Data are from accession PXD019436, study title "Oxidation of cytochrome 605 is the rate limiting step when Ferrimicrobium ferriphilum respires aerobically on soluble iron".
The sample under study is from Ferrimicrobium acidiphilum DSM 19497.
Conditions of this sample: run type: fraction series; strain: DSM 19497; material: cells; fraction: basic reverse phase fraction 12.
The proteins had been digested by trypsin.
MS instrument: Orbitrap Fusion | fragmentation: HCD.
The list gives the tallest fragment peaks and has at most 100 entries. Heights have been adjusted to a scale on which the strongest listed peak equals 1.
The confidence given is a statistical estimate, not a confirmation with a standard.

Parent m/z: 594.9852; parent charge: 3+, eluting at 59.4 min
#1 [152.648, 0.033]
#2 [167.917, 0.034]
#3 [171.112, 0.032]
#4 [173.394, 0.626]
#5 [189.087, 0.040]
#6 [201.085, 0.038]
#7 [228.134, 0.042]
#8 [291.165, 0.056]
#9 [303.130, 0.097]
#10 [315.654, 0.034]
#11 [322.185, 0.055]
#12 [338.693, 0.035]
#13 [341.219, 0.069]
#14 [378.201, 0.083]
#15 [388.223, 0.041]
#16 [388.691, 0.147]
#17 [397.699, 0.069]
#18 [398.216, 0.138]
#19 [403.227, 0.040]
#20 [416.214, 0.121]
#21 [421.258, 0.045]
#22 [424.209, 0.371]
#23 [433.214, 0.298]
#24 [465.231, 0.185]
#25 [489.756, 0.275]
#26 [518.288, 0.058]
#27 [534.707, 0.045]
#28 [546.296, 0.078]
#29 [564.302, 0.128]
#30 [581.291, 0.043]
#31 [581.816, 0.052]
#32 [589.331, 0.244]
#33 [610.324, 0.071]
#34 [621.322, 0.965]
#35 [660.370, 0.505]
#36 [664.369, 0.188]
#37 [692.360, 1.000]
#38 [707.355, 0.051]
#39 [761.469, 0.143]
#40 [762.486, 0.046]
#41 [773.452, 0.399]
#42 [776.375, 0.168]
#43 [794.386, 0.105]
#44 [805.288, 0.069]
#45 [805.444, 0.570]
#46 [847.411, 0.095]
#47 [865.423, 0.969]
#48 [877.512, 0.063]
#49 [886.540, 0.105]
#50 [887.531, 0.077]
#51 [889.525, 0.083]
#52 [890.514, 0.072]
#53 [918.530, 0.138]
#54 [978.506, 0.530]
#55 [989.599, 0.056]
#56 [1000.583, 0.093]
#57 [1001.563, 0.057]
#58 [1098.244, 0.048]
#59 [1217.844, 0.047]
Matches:
1) HFIPPDSALLAGVSSSGK (prob. 99%)
Mods: none | Chemical formula: C80H127N21O25 | Calculated mass: 1781.9312 Da | Protein match: Ycf48-like protein (FEAC_23920, A0A0D8FUA9) | Organism: Ferrimicrobium acidiphilum
Assigned peaks: {"228.134": "internal AGV", "291.165": "y3", "341.219": "internal LAGV", "378.201": "y4", "388.691": "b7-H2O++", "397.699": "b7++", "398.216": "b3", "403.227": "y9++", "424.209": "b8-H2O++", "433.214": "b8++", "465.231": "y5", "489.756": "b9++", "546.296": "b10++", "564.302": "y6", "581.291": "internal PPDSAL", "581.816": "b11++", "610.324": "b12++", "621.322": "y7", "692.360": "y8", "707.355": "b6", "776.375": "b7-H2O", "794.386": "b7", "805.444": "y9", "847.411": "b8-H2O", "865.423": "b8", "918.530": "y10", "978.506": "b9"}